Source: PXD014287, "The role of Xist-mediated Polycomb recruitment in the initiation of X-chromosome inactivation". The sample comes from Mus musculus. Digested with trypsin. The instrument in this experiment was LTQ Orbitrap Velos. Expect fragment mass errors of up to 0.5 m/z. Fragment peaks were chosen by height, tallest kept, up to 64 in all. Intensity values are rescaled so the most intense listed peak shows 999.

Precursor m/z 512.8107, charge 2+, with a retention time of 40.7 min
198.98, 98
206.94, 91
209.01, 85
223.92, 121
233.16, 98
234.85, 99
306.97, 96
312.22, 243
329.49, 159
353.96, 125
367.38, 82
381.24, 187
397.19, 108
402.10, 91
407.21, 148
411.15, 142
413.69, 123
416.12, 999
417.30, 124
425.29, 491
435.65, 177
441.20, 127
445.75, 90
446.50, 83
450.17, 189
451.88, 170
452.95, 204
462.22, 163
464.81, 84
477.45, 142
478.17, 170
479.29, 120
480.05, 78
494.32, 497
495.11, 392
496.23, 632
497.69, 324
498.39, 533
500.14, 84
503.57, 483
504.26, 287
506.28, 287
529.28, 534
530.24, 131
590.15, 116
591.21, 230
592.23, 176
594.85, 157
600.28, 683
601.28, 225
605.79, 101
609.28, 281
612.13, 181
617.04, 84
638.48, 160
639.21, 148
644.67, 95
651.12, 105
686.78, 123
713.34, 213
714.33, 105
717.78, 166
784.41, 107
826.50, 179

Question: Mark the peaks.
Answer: 416.12 is y4, 529.28 is y5, 600.28 is y6, 713.34 is y7, 826.50 is y8, 413.69 is y8++, 462.22 is y9++, 198.98 is b2, 312.22 is b3, 425.29 is b4, 496.23 is b5, 609.28 is b6, 407.21 is b4-H2O, 397.19 is a4, 503.57 is p-H2O++, 417.30 is y4 isotope, 530.24 is y5 isotope, 601.28 is y6 isotope, 714.33 is y7 isotope

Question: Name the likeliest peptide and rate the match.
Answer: TPLLALPGSR
Assignment confidence: 99%